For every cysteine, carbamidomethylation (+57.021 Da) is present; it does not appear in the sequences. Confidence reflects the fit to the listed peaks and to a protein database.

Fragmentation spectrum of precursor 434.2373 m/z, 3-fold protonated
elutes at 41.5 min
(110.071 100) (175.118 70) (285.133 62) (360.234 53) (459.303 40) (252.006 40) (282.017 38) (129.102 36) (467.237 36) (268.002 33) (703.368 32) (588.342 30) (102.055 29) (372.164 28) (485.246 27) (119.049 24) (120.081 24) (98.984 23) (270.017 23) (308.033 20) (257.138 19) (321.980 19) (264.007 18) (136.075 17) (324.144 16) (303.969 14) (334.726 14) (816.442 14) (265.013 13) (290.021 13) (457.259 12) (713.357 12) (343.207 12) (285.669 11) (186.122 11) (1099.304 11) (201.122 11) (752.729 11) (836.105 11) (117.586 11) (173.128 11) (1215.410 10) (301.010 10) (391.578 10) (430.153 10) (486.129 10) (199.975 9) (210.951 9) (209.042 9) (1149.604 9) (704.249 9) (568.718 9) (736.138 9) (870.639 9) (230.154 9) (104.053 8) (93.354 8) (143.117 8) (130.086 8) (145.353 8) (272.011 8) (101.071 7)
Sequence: HFSLIDEVGKR, 0.99
Modified residues: none | Calculated mass: 1299.6935 Da | Error: -2.7 ppm | Explained intensity: 51% | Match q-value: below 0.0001 | Organism: Nitrospira moscoviensis | Stretches of unproven order: H1-F2, G9-K10
Peak annotations:
ion	m/z
immonium E	102.06
immonium H	110.07
immonium F	120.08
internal-SL-CO	173.13
y1	175.12
internal-GK	186.12
internal-SL	201.12
y4^2+	230.15
a2	257.14
b2	285.13
y5-H2O^2+	285.67
y3-NH3	343.21
y3	360.23
b3	372.16
y4	459.30
b4-H2O	467.24
b4	485.25
y5	588.34
y6	703.37
b6	713.36

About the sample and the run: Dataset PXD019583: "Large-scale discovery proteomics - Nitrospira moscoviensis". Species sampled: Nitrospira moscoviensis. Experimental condition: run type: fraction series; strain: M-1; genome: NZ_CP011801.1; material: cells; medium: NOB mineral salts medium with nitrite; setting: membrane bioreactor, steady state; extract: soluble protein fraction, high pH reversed-phase fractionated; fraction: high pH fraction 8. Peptides were generated by digestion with trypsin. Mass spectrometer used: Q Exactive.